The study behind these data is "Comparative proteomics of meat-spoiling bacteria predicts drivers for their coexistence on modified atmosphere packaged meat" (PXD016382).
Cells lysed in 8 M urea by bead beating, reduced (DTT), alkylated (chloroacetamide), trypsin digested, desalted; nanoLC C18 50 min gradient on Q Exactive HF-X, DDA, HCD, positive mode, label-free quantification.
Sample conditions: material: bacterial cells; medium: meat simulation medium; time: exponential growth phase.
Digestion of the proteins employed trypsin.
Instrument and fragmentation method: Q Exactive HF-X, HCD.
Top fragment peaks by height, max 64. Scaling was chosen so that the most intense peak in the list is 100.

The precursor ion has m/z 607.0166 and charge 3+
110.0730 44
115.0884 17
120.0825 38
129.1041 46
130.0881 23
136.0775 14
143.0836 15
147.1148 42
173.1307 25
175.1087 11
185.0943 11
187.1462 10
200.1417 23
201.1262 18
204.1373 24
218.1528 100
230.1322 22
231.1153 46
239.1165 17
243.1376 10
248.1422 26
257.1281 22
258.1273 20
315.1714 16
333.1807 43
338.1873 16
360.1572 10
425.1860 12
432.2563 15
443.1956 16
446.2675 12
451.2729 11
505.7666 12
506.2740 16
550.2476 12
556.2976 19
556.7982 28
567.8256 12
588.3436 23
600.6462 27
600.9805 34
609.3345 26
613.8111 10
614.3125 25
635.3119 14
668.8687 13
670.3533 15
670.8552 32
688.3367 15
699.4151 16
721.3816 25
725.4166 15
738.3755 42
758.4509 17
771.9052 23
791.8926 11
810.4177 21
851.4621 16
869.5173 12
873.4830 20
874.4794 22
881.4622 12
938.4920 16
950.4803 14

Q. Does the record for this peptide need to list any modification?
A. The answer is no.

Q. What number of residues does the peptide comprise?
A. The peptide is 18 residues long.

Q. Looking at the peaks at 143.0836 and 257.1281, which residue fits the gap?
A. The match is asparagine (N): gap 114.0445, residue mass 114.0429.

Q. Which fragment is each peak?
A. y1 +K 147.1148 | y2 +A 218.1528 | y7 699.4151 | y9 +GI 869.5173 | y11++ +HQ 567.8256 | y13++ +TT 668.8687 | y14++ +L 725.4166 | b2 +AA 143.0836 | b3 +N 257.1281 | y1-H2O 129.1041 | y1-NH3 130.0881 | y2-H2O 200.1417 | y2-NH3 201.1262 | b3-H2O 239.1165 | a2 115.0884 | imm(H) 110.0730

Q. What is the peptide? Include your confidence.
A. AANLLTTHQGIAAPELAK (confidence 99%)
Probable second peptide in the scan: LSHISTGGGASLEYLEGK/3 at m/z 606.99, with y2 204.1373 | y3 333.1807 | b3 338.1873 | y4 446.2675 | b4 451.2729 | y5 609.3345 | y6 738.3755 | b9 810.4177 | y7 851.4621 | b10 881.4622 | y8 938.4920